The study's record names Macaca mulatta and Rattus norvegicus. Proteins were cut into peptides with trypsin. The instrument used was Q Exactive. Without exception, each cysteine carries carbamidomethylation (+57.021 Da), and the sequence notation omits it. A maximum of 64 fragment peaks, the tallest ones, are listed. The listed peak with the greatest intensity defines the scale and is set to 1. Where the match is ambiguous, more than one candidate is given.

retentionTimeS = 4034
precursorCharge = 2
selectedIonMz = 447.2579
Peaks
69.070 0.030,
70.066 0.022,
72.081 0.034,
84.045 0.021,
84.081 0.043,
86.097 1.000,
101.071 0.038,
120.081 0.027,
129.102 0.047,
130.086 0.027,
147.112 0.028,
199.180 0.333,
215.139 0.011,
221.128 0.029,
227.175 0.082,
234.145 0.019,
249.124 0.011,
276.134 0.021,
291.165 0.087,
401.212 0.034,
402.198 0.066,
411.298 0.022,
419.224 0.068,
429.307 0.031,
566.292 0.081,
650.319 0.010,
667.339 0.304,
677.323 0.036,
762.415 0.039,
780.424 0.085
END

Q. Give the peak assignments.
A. 147.11 is y1 +K, 234.15 is y2 +S, 291.17 is y3 +G, 419.22 is y4 +Q, 566.29 is y5 +F, 667.34 is y6 +T, 780.42 is y7 +L, 227.18 is b2 +IL, 129.10 is y1-H2O, 130.09 is y1-NH3, 401.21 is y4-H2O, 402.20 is y4-NH3, 650.32 is y6-NH3, 762.42 is y7-H2O, 199.18 is a2, 215.14 is int(LT), 221.13 is int(TF-CO), 249.12 is int(TF), 276.13 is int(FQ), 84.05 is Imm-Q-NH3, 84.08 is Imm-K-NH3, 86.10 is Imm-L/I, 101.07 is Imm-Q, 120.08 is Imm-F

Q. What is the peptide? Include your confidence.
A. ILTFQGSK (firm)

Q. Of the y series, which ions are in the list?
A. y1, y2, y3, y4, y5, y6 and y7.

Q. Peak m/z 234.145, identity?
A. m/z 234.145 = y2; the last 2 residues (SK), charge 1+.

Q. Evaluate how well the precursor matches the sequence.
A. Calculated m/z: 447.2582; error: -0.6 ppm.

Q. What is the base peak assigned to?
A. At m/z 86.097 the ion is Imm-L/I, which denotes the immonium ion of leucine or isoleucine.